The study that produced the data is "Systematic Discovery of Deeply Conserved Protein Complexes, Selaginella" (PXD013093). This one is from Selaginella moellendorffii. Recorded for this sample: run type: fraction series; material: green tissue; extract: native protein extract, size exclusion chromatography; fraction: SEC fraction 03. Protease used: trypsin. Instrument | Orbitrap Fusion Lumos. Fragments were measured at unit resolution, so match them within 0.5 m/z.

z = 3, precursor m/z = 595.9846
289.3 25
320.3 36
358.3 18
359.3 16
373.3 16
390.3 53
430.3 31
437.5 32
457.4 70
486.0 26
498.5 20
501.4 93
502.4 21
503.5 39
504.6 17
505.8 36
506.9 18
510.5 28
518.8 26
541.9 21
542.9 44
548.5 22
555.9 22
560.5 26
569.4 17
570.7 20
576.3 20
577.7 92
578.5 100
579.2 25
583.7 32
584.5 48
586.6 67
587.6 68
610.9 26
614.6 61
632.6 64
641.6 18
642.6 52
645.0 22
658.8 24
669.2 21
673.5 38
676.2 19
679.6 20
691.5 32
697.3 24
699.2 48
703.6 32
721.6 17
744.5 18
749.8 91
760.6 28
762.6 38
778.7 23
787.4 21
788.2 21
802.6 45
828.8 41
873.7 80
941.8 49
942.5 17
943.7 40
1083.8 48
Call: VLLW(diox)EEAPIAEITNR
ID confidence: 80%
Measured neutral mass: 1784.932 Da
Fragment assignments:
289.3 25 y2
320.3 36 ?
358.3 18 ?
359.3 16 ?
373.3 16 ?
390.3 53 y3
430.3 31 ?
437.5 32 b7²⁺
457.4 70 y8²⁺
486.0 26 b8²⁺
498.5 20 ?
501.4 93 ?
502.4 21 ?
503.5 39 y4
504.6 17 y4 13C
505.8 36 ?
506.9 18 ?
510.5 28 ?
518.8 26 ?
541.9 21 ?
542.9 44 ?
548.5 22 y10-H2O²⁺
555.9 22 ?
560.5 26 ?
569.4 17 ?
570.7 20 ?
576.3 20 ?
577.7 92 ?
578.5 100 ?
579.2 25 ?
583.7 32 ?
584.5 48 ?
586.6 67 ?
587.6 68 ?
610.9 26 ?
614.6 61 ?
632.6 64 y5
641.6 18 ?
642.6 52 b11²⁺
645.0 22 ?
658.8 24 ?
669.2 21 ?
673.5 38 b5
676.2 19 ?
679.6 20 ?
691.5 32 ?
697.3 24 ?
699.2 48 b12²⁺
703.6 32 y6
721.6 17 ?
744.5 18 ?
749.8 91 b13²⁺
760.6 28 ?
762.6 38 ?
778.7 23 y13-H2O²⁺
787.4 21 y13²⁺
788.2 21 ?
802.6 45 b6
828.8 41 ?
873.7 80 ?
941.8 49 ?
942.5 17 ?
943.7 40 ?
1083.8 48 b9